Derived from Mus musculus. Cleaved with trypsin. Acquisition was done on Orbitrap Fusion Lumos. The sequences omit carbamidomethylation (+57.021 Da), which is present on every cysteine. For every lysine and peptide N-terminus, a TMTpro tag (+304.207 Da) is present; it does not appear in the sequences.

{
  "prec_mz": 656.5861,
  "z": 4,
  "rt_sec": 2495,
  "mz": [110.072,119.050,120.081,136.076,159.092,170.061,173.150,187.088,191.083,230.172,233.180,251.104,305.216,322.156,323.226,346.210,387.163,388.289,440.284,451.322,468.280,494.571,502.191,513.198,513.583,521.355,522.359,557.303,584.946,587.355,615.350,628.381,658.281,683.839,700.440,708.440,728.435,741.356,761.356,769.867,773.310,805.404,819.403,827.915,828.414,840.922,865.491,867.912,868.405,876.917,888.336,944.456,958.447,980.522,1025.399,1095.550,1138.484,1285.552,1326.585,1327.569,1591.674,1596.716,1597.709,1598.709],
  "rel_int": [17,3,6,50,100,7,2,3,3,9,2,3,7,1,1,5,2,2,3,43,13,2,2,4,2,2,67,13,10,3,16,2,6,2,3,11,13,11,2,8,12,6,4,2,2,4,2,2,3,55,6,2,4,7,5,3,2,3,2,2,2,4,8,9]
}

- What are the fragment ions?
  {"Imm-H": 110.07, "Imm-F": 120.08, "Imm-Y": 136.08, "Imm-W": 159.09, "whole tag": 305.22, "y(3)-NH3 2+": 346.21, "internal-DDR": 387.16, "a(1)": 440.28, "y(1)": 451.32, "b(1)": 468.28, "b(9) 3+": 494.57, "internal-DDRD": 502.19, "b(10) 3+": 513.58, "y(2)": 522.36, "b(12) 3+": 584.95, "a(2)": 587.36, "b(2)": 615.35, "b(8) 2+": 683.84, "a(3)": 700.44, "y(3)": 708.44, "b(3)": 728.44, "b(9) 2+": 741.36, "b(10)-NH3 2+": 761.36, "b(10) 2+": 769.87, "b(11) 2+": 819.40, "b(4)": 865.49, "b(12)-H2O 2+": 867.91, "b(12)-NH3 2+": 868.41, "b(12) 2+": 876.92, "b(13) 2+": 958.45, "b(5)": 980.52, "b(6)": 1095.55}

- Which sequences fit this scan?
  YFLHDDRDDGVDYWAK [0.99]

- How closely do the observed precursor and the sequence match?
  The expected m/z is 656.5823, making the error +5.8 ppm.